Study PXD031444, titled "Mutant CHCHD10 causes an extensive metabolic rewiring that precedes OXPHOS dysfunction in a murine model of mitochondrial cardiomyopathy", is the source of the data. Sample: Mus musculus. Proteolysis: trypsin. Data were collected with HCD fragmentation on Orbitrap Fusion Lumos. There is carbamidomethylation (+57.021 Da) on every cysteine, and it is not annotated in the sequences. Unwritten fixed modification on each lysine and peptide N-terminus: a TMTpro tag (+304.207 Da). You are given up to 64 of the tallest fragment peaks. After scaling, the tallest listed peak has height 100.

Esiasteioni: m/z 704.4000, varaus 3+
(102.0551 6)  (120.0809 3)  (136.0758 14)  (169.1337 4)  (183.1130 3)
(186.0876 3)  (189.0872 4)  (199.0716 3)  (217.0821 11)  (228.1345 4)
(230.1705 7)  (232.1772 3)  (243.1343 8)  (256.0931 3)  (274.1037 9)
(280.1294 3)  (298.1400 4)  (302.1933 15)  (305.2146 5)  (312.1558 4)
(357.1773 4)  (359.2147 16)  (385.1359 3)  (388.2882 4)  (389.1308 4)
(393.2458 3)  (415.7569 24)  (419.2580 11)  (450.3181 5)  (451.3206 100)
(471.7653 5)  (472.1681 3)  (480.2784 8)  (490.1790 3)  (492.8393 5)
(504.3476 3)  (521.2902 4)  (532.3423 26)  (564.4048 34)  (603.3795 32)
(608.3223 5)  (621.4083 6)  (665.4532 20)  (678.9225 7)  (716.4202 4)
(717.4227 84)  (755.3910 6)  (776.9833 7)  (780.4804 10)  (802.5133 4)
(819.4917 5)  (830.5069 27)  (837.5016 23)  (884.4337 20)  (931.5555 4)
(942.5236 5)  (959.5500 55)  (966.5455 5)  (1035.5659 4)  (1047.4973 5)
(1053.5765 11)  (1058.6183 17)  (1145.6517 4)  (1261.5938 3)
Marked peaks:
451.3206: y(1)
564.4048: y(2)
665.4532: y(3)
780.4804: y(4)
837.5016: y(5)
966.5455: y(6)
1053.5765: y(7)
419.2580: b(1)
532.3423: b(2)
603.3795: b(3)
717.4227: b(4)
830.5069: b(5)
959.5500: b(6)
1058.6183: b(7)
1145.6517: b(8)
819.4917: y(5)-H2O
1035.5659: y(7)-H2O
942.5236: b(6)-NH3
504.3476: a(2)
802.5133: a(5)
931.5555: a(6)
186.0876: int AN
189.0872: int SE-CO
199.0716: int SE-H2O
217.0821: int SE
228.1345: int NL
243.1343: int LE
256.0931: int SEG-H2O
274.1037: int SEG
357.1773: int NLE
389.1308: int SEGD
102.0551: imm. E
305.2146: whole tag
ID: NLANLEVSEGDTIK, 99%
Theoretical neutral mass: 2110.1767 Da; Precursor mass error: +0.7 ppm; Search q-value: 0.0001; Species: Mus musculus; Observed mass: 2110.178 Da; Order not shown by the fragments: none
Probable co-eluting peptide: TDSFEYVDPVDGTVTKK, charge 4, m/z 704.14; its peaks: b(2) 521.2902, b(3) 608.3223, b(4) 755.3910, b(5) 884.4337, b(6) 1047.4973, b(8) 1261.5938